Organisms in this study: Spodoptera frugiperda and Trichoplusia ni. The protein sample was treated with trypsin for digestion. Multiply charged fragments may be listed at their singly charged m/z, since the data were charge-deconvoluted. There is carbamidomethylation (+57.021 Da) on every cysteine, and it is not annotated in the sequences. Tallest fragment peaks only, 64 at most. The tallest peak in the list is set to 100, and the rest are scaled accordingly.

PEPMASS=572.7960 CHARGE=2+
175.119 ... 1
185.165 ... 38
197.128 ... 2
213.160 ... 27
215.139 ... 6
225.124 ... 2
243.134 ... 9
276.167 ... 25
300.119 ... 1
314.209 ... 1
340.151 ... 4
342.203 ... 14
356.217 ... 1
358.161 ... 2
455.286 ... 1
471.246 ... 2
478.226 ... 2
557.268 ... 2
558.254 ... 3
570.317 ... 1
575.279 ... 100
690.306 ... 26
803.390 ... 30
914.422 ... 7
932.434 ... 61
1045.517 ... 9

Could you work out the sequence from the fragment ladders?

The precursor's neutral mass is 1143.577 Da, given m/z 572.7960 and charge 2+.

Stepping through the y ions from the C-terminus, beginning from water plus a proton (19.018):
y1 175.119: +156.101 = R
y2 276.167: +101.048 = T
y4 478.226: +202.059 = a mass that would fit A + M, or D + S
y5 575.279: +97.053 = P
y6 690.306: +115.027 = D
y7 803.390: +113.084 = L/I
y8 932.434: +129.044 = E
y9 1045.517: +113.083 = L/I
Taking the last y ion from MH+ leaves 99.07 = V

Reading from the N-terminal end, the b series starts at a proton (1.007):
b2 213.160: +212.153 = a mass that would fit L/I + V
b3 342.203: +129.043 = E
b4 455.286: +113.083 = L/I
b5 570.317: +115.031 = D

Partial sequence: VLELDP(202.059 Da)TR. Each L may be isoleucine.

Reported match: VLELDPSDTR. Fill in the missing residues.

The gap of 202.059 is SD, calculated 202.059.
Total: 1143.577 Da calculated, 1143.577 Da from the precursor.

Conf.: 0.99
Fragment annotation:
y1: 175.119
a2: 185.165
b2: 213.160
internal-LE-28: 215.139
internal-LE-18: 225.124
internal-LE: 243.134
y2: 276.167
internal-DPS: 300.119
a3: 314.209
internal-ELD-18: 340.151
b3: 342.203
internal-LEL: 356.217
internal-ELD: 358.161
b4: 455.286
internal-LELD: 471.246
y4: 478.226
y5-18: 557.268
y5-17: 558.254
b5: 570.317
y5: 575.279
y6: 690.306
y7: 803.390
y8-18: 914.422
y8: 932.434
y9: 1045.517